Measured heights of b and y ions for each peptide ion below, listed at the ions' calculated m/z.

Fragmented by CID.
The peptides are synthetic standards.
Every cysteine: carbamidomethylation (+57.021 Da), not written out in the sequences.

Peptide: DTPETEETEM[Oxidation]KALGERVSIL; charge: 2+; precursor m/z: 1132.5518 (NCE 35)
1075.038 ... 100 y19++
1024.514 ... 49 y18++
773.452 ... 33 y7
957.573 ... 27 y9
886.536 ... 24 y8
1067.004 ... 20 b19++
587.388 ... 12 y5
774.840 ... 10 b14++
911.467 ... 10 y16++
917.412 ... 10 b16++
1010.462 ... 10 b18++
1085.668 ... 10 y10
1232.703 ... 10 y11
1462.793 ... 10 y13
1491.652 ... 8 b13
966.946 ... 6 b17++
1378.568 ... 6 b12
1591.836 ... 6 y14
716.430 ... 4 y6
903.358 ... 4 b8
1032.400 ... 4 b9
1179.436 ... 4 b10
1361.746 ... 4 y12
1677.716 ... 4 b15
860.943 ... 2 y15++
1548.673 ... 2 b14
1720.879 ... 2 y15

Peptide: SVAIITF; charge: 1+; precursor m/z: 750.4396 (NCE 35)
484.313 ... 100 b5
585.361 ... 94 b6
371.229 ... 61 b4
258.145 ... 17 b3
380.218 ... 9 y3
564.339 ... 9 y5
493.302 ... 7 y4
267.134 ... 3 y2

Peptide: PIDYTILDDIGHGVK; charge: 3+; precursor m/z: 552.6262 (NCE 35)
723.367 ... 100 y13++
779.909 ... 29 y14++
840.421 ... 29 y8
497.283 ... 23 y5
477.256 ... 19 y9++
703.366 ... 19 b6
665.854 ... 12 y12++
725.394 ... 12 y7
953.505 ... 11 y9
420.714 ... 10 y8++
590.282 ... 10 b5
533.798 ... 9 y10++
1046.504 ... 9 b9
305.687 ... 8 y6++
610.367 ... 8 y6
326.171 ... 7 b3
363.201 ... 6 y7++
440.262 ... 6 y4
211.144 ... 5 b2
584.322 ... 5 y11++
677.338 ... 5 b12++
755.383 ... 5 b14++
303.203 ... 4 y3
705.849 ... 4 b13++
489.234 ... 3 b4
816.450 ... 2 b7
931.477 ... 2 b8
1066.589 ... 2 y10